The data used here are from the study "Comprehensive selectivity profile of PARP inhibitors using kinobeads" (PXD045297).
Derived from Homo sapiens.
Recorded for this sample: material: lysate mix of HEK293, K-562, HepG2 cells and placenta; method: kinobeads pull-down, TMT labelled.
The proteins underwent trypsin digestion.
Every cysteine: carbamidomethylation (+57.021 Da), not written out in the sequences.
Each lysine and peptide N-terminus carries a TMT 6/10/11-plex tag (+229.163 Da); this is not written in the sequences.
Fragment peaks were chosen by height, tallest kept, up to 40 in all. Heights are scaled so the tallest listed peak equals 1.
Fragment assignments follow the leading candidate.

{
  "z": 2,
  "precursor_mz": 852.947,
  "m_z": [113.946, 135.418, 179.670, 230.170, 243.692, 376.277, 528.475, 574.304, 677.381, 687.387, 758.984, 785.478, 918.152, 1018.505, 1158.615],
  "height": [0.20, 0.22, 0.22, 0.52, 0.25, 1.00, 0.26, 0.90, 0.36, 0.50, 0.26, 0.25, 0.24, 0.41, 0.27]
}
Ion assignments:
- intact tag, 230.170
- y1, 376.277
- b3, 574.304
- y3, 677.381
- b4, 687.387
- y6, 1018.505
Putative peptide: SQELPEDWDK (80%); alternatively other (20%)